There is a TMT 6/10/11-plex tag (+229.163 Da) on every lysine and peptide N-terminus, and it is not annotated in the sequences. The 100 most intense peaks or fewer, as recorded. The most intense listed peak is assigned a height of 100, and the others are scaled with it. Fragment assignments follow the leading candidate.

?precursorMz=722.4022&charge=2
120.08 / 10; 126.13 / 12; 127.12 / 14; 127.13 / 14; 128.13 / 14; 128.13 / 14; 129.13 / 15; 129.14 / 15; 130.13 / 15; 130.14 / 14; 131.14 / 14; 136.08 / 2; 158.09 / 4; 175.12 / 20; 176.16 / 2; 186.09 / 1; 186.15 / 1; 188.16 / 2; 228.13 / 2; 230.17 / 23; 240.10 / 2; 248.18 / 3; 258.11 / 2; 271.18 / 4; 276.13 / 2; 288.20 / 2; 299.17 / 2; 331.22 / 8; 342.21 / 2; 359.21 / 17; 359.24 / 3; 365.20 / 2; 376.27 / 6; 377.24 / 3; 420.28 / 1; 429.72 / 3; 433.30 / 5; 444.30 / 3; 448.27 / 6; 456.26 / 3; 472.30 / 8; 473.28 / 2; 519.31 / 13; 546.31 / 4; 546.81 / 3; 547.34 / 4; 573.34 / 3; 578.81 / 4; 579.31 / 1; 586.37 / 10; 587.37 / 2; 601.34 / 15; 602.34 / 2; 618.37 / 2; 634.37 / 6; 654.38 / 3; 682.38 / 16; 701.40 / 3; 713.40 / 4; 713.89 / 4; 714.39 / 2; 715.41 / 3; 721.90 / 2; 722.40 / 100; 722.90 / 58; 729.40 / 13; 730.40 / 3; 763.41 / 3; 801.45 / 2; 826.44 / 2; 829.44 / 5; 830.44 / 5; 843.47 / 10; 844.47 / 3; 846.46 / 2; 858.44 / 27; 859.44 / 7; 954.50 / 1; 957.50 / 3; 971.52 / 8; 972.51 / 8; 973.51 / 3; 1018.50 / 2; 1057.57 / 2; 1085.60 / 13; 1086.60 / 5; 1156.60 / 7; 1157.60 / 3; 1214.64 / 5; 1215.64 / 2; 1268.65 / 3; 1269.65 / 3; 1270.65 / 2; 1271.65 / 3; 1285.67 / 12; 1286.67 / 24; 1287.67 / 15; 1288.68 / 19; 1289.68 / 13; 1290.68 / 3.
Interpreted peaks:
m/z 722.40: precursor 2+
m/z 722.90: precursor 2+ isotope
m/z 858.44: b5
m/z 230.17: whole tag
m/z 175.12: y1
m/z 359.21: b1
m/z 129.14: reporter
m/z 601.34: b3
m/z 129.13: reporter
m/z 130.13: reporter
m/z 131.14: reporter
m/z 127.13: reporter
m/z 128.13: reporter
m/z 130.14: reporter
m/z 127.12: reporter
m/z 128.13: reporter
m/z 729.40: b4
m/z 1085.60: y9
m/z 126.13: reporter
m/z 586.37: y5
m/z 843.47: y7
m/z 971.52: b6
m/z 472.30: b2
m/z 331.22: a1
m/z 972.51: y8
m/z 859.44: b5 isotope
m/z 1156.60: b8
m/z 1086.60: y9 isotope
m/z 830.44: a5
m/z 158.09: y1-NH3
m/z 713.89: precursor-NH3 2+
m/z 271.18: y2-NH3
m/z 713.40: precursor-H2O 2+
m/z 456.26: y4-NH3
m/z 1157.60: b8 isotope
m/z 715.41: y6
m/z 844.47: y7 isotope
m/z 573.34: a3
m/z 730.40: b4 isotope
m/z 973.51: y8 isotope
m/z 359.24: y3
m/z 444.30: a2
m/z 701.40: a4
m/z 473.28: y4
m/z 602.34: b3 isotope
m/z 258.11: internal EQ
m/z 288.20: y2
m/z 299.17: internal LNA
m/z 587.37: y5 isotope
m/z 342.21: y3-NH3
m/z 714.39: precursor-NH3 2+ isotope
m/z 240.10: internal EQ-H2O
m/z 228.13: internal LN
m/z 826.44: y7-NH3
m/z 954.50: b6-NH3
m/z 186.09: internal NA
Peptide call: ELEQELNALR (99%)
Modified residues: only the fixed ones
Molecular formula: C59[13C]4H107N16[15N]O21
Intensity explained: 71%
Bonds covered: 9 of 9
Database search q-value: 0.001
Source protein: CTTNBP2 N-terminal-like protein (Naus, Q8SX68)
Organism: Drosophila melanogaster
Neutral mass: 1442.790 Da
Residues the ladder does not order: none
Likely interfering peptide: FAAYFQQGDM[+15.9949]ESNGK, 3+, precursor 723.02. Ions: y1 376.27, y2 433.30, b2 448.27, b3 519.31, y3 547.34, y4 634.37, b4 682.38, y5 763.41, b5 829.44, b6 957.50

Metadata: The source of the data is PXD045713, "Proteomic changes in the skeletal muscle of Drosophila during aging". The material is from Drosophila melanogaster. Sample conditions: run type: fraction series; strain: w1118; material: thorax (skeletal muscle), male; mixed conditions: age 1 week and 8 weeks; fraction: 3. The protease here was trypsin. Mass spectrometer: Orbitrap Fusion. Fragmentation method: HCD.